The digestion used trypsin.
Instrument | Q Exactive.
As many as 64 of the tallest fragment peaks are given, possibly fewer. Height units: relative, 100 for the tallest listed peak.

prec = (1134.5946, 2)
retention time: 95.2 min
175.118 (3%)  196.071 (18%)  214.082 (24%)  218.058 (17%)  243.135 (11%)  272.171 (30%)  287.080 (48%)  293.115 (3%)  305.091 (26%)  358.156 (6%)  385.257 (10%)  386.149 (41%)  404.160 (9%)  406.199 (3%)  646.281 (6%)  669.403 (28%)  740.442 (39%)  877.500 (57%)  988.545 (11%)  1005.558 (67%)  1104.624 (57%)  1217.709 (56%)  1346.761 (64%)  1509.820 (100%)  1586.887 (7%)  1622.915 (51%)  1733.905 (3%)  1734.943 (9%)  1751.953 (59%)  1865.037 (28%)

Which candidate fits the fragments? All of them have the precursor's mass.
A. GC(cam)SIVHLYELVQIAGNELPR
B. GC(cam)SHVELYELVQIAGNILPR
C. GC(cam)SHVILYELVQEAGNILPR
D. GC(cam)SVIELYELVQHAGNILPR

Select D (GC(cam)SVIELYELVQHAGNILPR). Match counts for b and y ions: 6 for A, 7 for B, 7 for C and 18 for D.

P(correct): 0.99
Annotation: [(175.118, "y1"), (218.058, "b2"), (243.135, "int. IE"), (272.171, "y2"), (287.080, "b3-H2O"), (293.115, "int. YE"), (305.091, "b3"), (385.257, "y3"), (386.149, "b4-H2O"), (404.160, "b4"), (406.199, "int. ELY"), (646.281, "b6"), (669.403, "y6"), (740.442, "y7"), (877.500, "y8"), (988.545, "y9-NH3"), (1005.558, "y9"), (1104.624, "y10"), (1217.709, "y11"), (1346.761, "y12"), (1509.820, "y13"), (1622.915, "y14"), (1734.943, "y15-NH3"), (1751.953, "y15"), (1865.037, "y16")]